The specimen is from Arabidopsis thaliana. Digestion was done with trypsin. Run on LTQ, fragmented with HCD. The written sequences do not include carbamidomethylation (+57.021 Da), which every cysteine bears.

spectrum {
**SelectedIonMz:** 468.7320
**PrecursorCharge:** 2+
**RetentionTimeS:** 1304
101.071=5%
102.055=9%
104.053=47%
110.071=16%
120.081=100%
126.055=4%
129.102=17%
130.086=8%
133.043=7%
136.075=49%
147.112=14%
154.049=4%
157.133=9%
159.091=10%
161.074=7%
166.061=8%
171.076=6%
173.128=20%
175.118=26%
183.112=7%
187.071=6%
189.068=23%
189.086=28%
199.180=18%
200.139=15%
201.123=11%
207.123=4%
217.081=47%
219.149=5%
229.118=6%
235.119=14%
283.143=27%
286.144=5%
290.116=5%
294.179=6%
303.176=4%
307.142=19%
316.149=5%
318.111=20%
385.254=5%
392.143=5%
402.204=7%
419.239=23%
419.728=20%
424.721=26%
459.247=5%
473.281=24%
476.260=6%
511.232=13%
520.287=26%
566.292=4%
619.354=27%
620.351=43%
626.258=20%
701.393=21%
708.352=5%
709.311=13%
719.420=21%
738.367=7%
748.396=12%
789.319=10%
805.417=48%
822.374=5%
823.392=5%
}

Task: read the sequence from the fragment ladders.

The precursor at m/z 468.7320 with charge 2+ has a neutral mass of 935.449 Da.

The y-ion series, read from the C-terminus, with a start of 19.018 (water plus a proton):
y1 175.118: +156.100 = R
y3 419.239: +244.121 = possibly F + P, or L/I + M (order not shown)
y4 520.287: +101.048 = T
y5 619.354: +99.067 = V
y6 748.396: +129.042 = E
y7 805.417: +57.021 = G
End of the y ladder to MH+: 131.04 = M

The b series is read from the N-terminus and starts from a proton (1.007):
b2 189.068: +188.061 = possibly G + M, or S + T (order not shown)
b3 318.111: +129.043 = E

So far the sequence reads MGEVT<gap 244.121>R, with masses in place of the unread parts.

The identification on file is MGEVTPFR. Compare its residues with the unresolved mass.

The gap of 244.121 is PF, calculated 244.121.
Peptide mass: 935.453 Da (calculated).

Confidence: secure
Annotation:
| m/z | ion |
|---|---|
| 102.055 | E immonium |
| 104.053 | M immonium |
| 120.081 | F immonium |
| 161.074 | a2 |
| 175.118 | y1 |
| 189.068 | b2 |
| 290.116 | a3 |
| 318.111 | b3 |
| 419.239 | y3 |
| 520.287 | y4 |
| 619.354 | y5 |
| 748.396 | y6 |
| 805.417 | y7 |